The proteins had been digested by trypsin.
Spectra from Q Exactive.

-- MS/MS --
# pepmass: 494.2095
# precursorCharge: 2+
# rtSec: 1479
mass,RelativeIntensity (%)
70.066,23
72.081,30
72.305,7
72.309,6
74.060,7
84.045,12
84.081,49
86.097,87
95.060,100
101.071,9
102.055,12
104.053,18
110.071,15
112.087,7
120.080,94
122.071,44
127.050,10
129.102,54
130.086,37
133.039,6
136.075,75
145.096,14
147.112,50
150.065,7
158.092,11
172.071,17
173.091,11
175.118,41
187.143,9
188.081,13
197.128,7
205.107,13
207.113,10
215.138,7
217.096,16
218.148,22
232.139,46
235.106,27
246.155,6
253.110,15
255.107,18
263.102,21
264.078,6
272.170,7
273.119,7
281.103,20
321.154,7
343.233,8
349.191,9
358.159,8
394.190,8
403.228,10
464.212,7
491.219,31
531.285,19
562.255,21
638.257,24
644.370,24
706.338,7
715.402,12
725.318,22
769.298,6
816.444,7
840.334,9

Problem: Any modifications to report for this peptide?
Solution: No modifications to list.

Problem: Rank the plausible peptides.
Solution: FDYASGDGR
Reliability: very high
Competing matches: none in contention

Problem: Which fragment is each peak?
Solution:
immonium R-NH3	112.087
immonium F	120.080
immonium Y	136.075
y1-NH3	158.092
y1	175.118
y2	232.139
a2	235.106
b2	263.102
y6-NH3^2	273.119
y5	491.219
y6	562.255
y7	725.318